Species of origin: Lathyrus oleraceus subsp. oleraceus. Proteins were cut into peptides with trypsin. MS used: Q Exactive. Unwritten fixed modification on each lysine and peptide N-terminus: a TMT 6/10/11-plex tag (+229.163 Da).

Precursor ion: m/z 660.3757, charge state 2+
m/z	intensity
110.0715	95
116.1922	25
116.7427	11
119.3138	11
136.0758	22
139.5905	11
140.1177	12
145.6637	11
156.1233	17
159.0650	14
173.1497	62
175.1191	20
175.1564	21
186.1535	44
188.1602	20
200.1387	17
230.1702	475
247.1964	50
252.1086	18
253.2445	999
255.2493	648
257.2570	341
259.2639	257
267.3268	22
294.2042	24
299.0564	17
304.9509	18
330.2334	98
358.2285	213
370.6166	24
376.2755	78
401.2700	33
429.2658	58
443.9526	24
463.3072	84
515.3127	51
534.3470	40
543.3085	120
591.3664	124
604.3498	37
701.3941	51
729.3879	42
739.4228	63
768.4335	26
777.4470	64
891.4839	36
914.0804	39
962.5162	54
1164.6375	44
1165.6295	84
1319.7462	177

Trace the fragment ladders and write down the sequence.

Precursor neutral mass is 1318.737 Da (m/z 660.3757, charge state 2+).

From a start of water plus a proton (19.018), the y ions read from the C-terminal end:
y1 376.2755: +357.2577 = K(+229.16)
y2 463.3072: +87.0317 = S
y3 534.3470: +71.0398 = A
y4 591.3664: +57.0194 = G
y5 777.4470: +186.0806 = W
y6 891.4839: +114.0369 = N
y7 962.5162: +71.0323 = A
Interval from the last y ion to the full peptide (MH+): 357.23 = Q with the terminal +229.16

Take a proton (1.007) as the start and read the b series from the N-terminus:
b1 358.2285: +357.2212 = Q with the terminal +229.16
b2 429.2658: +71.0373 = A
b3 543.3085: +114.0427 = N
b4 729.3879: +186.0794 = W

QANWGASK is the matched peptide, and its calculated mass is 1318.740 Da.

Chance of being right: 0.99
Assigned peaks:
y1	376.2755
y2	463.3072
y3	534.3470
y4	591.3664
y5	777.4470
y6	891.4839
y7	962.5162
b1	358.2285
b2	429.2658
b3	543.3085
b4	729.3879
a1	330.2334
a2	401.2700
a3	515.3127
a4	701.3941
p	1319.7462
whole tag	230.1702